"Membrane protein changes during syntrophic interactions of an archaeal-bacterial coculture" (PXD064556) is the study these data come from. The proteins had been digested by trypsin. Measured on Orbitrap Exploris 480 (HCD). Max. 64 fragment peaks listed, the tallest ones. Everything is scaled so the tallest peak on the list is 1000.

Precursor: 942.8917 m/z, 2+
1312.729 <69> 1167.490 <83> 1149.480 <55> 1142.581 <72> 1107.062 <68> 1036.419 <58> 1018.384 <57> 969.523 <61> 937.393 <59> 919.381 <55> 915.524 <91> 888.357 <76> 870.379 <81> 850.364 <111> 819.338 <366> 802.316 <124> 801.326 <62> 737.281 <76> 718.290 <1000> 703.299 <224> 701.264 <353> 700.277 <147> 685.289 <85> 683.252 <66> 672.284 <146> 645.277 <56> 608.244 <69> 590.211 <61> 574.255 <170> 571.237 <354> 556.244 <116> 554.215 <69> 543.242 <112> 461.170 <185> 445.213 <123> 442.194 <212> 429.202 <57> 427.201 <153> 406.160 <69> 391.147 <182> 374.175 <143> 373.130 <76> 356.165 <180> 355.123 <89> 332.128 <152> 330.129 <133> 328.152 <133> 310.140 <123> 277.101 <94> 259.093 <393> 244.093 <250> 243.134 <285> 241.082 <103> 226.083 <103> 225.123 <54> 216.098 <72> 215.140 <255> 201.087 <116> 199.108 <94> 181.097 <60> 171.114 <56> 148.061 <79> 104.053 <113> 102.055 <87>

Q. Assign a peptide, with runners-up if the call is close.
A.
- EIMAEEFSETPTENEE: 0.99

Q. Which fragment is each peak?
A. y6 718.290 | y2-H2O 259.093 | y7 819.338 | int PTENE 571.237 | y6-NH3 701.264 | b2 243.134 | a2 215.140 | int EN 244.093 | b6 703.299 | int PTEN 442.194 | int MAEE 461.170 | y3 391.147 | b3-H2O 356.165 | b5 574.255 | b4-H2O 427.201 | int MAE 332.128 | y6-H2O 700.277 | b3 374.175 | int AEE 330.129 | int ETP 328.152 | y7-NH3 802.316 | int ETP-H2O 310.140 | b4 445.213 | b5-H2O 556.244 | int AE 201.087 | imm. M 104.053 | b7 850.364 | int EN-H2O 226.083 | int TP 199.108 | y2 277.101 | a1 102.055 | b6-H2O 685.289 | b10 1167.490 | y1 148.061 | int EN-CO 216.098 | int EEF 406.160 | y7-H2O 801.326 | int TP-H2O 181.097 | b8 937.393 | y9-NH3 1018.384 | int TP-CO 171.114 | b10-H2O 1149.480 | b8-H2O 919.381 | b2-H2O 225.123

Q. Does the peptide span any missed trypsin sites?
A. None present.